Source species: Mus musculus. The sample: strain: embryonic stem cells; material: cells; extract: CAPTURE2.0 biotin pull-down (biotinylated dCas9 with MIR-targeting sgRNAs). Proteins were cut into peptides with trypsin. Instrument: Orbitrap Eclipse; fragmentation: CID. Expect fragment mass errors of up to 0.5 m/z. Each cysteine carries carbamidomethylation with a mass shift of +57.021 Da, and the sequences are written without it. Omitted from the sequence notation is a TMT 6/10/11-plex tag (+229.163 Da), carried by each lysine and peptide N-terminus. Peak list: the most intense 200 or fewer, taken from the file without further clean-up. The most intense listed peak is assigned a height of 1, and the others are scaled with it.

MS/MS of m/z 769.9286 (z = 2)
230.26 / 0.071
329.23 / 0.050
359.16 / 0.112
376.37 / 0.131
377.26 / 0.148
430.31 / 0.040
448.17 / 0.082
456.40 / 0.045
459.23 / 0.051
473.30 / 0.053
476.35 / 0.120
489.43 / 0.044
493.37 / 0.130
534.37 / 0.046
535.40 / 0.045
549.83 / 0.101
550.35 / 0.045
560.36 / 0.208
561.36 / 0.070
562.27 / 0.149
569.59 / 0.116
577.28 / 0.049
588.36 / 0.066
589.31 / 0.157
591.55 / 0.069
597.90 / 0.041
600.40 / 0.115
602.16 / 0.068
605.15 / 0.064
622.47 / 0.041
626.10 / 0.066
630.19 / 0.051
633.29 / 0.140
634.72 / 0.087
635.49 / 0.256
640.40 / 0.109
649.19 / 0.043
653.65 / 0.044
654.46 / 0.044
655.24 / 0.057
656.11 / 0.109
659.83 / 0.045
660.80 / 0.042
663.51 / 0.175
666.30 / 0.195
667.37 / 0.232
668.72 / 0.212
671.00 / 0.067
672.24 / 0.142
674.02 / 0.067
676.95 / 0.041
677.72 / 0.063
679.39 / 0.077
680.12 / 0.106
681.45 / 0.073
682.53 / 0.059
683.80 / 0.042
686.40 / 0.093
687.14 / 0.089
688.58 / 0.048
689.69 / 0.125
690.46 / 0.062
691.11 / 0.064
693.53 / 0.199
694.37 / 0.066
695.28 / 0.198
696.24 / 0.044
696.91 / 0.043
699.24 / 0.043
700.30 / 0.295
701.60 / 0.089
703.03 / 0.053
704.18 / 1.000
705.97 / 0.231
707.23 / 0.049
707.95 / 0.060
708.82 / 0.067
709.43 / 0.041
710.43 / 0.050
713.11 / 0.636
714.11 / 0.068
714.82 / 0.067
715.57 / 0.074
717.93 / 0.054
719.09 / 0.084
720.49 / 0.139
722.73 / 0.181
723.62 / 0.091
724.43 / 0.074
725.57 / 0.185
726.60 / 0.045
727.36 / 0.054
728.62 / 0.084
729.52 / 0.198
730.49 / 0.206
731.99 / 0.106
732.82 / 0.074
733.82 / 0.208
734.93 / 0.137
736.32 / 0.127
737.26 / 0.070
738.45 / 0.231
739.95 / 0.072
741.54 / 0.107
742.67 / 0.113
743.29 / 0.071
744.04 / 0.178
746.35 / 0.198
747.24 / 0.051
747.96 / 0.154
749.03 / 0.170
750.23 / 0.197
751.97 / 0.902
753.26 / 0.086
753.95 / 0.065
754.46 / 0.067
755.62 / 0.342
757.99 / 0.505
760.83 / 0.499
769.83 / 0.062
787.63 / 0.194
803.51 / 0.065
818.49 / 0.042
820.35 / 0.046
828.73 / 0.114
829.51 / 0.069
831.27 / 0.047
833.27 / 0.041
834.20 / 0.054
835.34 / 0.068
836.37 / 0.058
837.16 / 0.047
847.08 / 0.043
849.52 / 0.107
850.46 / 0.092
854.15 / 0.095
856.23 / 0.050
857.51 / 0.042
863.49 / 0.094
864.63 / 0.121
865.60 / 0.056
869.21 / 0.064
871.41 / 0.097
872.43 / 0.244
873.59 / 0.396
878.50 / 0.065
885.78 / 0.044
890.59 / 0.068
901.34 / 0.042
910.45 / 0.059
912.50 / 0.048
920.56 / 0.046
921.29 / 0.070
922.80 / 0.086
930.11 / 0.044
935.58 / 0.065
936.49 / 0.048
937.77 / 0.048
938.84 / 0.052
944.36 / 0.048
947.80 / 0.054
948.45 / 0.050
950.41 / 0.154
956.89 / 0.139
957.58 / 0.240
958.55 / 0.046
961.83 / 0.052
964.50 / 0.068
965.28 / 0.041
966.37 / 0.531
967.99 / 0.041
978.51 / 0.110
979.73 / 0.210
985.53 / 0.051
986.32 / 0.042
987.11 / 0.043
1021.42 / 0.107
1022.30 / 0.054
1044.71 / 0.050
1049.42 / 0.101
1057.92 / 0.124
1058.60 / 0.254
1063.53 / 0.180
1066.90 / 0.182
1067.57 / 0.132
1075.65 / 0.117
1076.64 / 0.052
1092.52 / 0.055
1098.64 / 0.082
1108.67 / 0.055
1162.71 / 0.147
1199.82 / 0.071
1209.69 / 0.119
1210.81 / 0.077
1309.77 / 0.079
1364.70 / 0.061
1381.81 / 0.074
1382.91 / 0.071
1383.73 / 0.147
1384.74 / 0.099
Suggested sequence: FVIFNELSNAR (highly likely, 90%)
Mods: only the fixed ones | Elemental formula: C68[13C]4H112N17[15N]O19 | Calculated monoisotopic mass: 1537.8456 Da | Precursor mass error: -1.9 ppm | Share of listed intensity explained: 10% | Bonds covered: 6 of 10 | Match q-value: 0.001 | Protein match: Integrator complex subunit 1 (Ints1, Q6P4S8) | Observed mass: 1537.843 Da
Peak identities:
y5	560.36
y8 +FNE	950.41
y9 +I	1063.53
y10 +V	1162.71
b1 +F	377.26
b2 +V	476.35
b3 +I	589.31
b4 +F	736.32
b6 +NE	979.73
b10	1364.70
b7-NH3	1075.65
a2	448.17
prec-H2O 2+	760.83
b4 isotope	737.26
b7-NH3 isotope	1076.64